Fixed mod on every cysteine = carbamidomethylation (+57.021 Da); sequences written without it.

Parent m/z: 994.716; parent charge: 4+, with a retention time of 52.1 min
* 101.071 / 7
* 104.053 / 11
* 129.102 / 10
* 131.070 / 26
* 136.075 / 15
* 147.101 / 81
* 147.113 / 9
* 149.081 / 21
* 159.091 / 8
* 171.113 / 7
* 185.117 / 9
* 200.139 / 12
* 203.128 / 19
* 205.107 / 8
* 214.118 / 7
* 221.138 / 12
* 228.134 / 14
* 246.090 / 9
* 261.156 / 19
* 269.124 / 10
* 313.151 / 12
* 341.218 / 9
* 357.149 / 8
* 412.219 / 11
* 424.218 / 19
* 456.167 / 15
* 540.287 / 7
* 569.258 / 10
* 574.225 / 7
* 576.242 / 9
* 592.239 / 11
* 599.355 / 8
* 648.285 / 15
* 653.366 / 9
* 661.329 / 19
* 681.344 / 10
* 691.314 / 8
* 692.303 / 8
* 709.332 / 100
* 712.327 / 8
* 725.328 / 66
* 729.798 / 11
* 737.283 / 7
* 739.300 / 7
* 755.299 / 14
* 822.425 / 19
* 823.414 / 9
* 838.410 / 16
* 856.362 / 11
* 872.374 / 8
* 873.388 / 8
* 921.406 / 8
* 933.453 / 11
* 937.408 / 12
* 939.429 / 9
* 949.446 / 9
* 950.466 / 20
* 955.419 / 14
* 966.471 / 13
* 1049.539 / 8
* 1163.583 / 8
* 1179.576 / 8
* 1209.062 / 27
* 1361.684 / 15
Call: M(ox)GGTTQYTVNNQM(ox)VNATLMNIADNPTNVQLPGMYNK 0.75; M(ox)GGTTQYTVNNQMVNATLM(ox)NIADNPTNVQLPGMYNK 0.15
Annotation, assuming the first:
mz,ion
101.071,imm(Q)
104.053,imm(M)
129.102,y1-H2O
136.075,imm(Y)
147.113,y1
261.156,y2
313.151,int NPT
341.218,int VQL
357.149,int NNQ
412.219,int PTNV
424.218,y3
574.225,b6-H2O
592.239,b6
681.344,y12(2+)
692.303,y6-NH3
709.332,y6
737.283,b7-H2O
755.299,b7
822.425,y7
856.362,b8
933.453,y8-NH3
937.408,b9-H2O
950.466,y8
955.419,b9
1049.539,y9
1163.583,y10
1361.684,y12

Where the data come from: Sample origin: Arabidopsis thaliana. Peptides were generated by digestion with trypsin. The spectra come from LTQ, and fragmentation was by HCD.